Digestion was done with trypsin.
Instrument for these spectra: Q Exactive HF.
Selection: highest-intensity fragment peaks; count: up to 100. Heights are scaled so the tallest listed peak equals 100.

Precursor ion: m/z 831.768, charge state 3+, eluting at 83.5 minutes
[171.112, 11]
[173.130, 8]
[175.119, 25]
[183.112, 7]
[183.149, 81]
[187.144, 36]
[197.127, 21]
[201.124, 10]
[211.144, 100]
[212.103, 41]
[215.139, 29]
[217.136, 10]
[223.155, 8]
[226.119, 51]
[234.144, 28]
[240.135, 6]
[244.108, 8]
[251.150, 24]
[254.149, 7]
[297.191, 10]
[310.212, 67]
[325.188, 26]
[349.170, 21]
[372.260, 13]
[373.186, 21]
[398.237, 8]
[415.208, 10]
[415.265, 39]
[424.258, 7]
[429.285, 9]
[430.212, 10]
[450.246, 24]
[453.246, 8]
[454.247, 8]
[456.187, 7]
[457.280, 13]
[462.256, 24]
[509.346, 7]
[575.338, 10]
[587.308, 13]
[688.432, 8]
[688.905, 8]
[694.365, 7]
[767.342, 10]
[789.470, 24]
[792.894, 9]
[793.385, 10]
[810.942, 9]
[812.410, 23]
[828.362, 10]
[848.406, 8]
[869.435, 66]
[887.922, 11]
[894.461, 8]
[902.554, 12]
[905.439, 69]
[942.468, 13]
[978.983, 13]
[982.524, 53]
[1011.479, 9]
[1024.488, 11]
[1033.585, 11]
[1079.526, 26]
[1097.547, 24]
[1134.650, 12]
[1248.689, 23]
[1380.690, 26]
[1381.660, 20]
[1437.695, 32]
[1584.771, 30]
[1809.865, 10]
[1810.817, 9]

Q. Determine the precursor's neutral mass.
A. The calculation (m/z − 1.00728) × 3 returns 2492.282 Da.

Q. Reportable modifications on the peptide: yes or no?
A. No.

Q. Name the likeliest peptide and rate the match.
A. GGIPIVFPQFGPWDLGPQHGFAR
Confidence: very strong, 98%

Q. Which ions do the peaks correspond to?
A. 175.119 [y1]; 450.246 [y4]; 587.308 [y5]; 812.410 [y7]; 869.435 [y8]; 982.524 [y9]; 1097.547 [y10]; 1380.690 [y12]; 1437.695 [y13]; 1584.771 [y14]; 792.894 [y14 2+]; 1809.865 [y16]; 905.439 [y16 2+]; 978.983 [y17 2+]; 325.188 [b4]; 1079.526 [y10-H2O]; 848.406 [y15-NH3 2+]; 297.191 [a4]; 310.212 [PIV internal]; 373.186 [FPQ internal]; 456.187 [GPWD internal]; 457.280 [PIVF internal]

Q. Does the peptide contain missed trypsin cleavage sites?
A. The peptide contains none.

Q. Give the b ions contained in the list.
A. b4.